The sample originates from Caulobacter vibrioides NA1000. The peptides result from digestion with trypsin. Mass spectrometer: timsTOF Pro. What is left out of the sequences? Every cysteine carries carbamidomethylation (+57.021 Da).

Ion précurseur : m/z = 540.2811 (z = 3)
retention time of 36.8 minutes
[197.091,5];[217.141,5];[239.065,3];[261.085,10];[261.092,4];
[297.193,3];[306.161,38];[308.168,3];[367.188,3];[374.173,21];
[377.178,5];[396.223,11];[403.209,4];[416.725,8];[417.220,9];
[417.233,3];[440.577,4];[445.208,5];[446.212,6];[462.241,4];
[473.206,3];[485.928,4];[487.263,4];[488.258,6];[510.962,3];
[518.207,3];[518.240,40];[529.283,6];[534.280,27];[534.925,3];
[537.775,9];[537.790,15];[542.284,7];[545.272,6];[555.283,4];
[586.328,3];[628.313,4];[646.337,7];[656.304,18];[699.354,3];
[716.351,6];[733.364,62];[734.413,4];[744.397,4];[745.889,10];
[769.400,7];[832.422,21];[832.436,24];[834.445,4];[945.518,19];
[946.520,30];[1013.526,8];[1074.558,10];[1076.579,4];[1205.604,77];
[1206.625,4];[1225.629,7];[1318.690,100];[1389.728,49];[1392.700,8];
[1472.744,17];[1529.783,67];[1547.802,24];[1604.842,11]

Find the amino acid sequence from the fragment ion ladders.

The precursor sits at m/z 540.2811 with charge 3+, so the neutral mass is 1617.821 Da.

y ladder, starting at 19.018 for water plus a proton, read from the C-terminus:
y2 306.161: +287.143 = a gap (could be M + R, or T + W, in either order)
y4 518.240: +212.079 = a gap (could be D + P, in either order)
y5 646.337: +128.097 = K
y6 733.364: +87.027 = S
y7 832.436: +99.072 = V
y8 945.518: +113.082 = L/I
y9 1074.558: +129.040 = E
y10 1205.604: +131.046 = M
y11 1318.690: +113.086 = L/I
y12 1389.728: +71.038 = A
y14 1547.802: +158.074 = a gap (could be A + S, or G + T, in either order)
What remains between the final y ion and the whole peptide (MH+)? 71.03 = A

Putting the steps together: A[158.074 Da]ALMELVSK[212.079 Da][287.143 Da]. This is not a full sequence. I and L are not distinguished.

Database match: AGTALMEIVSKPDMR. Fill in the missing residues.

- GT: calculated 158.069, observed 158.074
- PD: calculated 212.080, observed 212.079
- MR: calculated 287.142, observed 287.143
Its calculated mass is 1617.822 Da, and the precursor gives 1617.821.

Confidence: secure
Fragment annotation:
306.161  y2
518.240  y4
646.337  y5
733.364  y6
367.188  y6++
832.436  y7
416.725  y7++
945.518  y8
1074.558  y9
537.790  y9++
1205.604  y10
1318.690  y11
1389.728  y12
745.889  y13++
1547.802  y14
545.272  b6
716.351  y6-NH3
1472.744  y13-H2O
1529.783  y14-H2O
396.223  b5-H2O
656.304  b7-H2O
769.400  b8-H2O
534.280  precursor-H2O+++
261.092  internal ME
374.173  internal LME
417.220  internal TALM
487.263  internal LMEI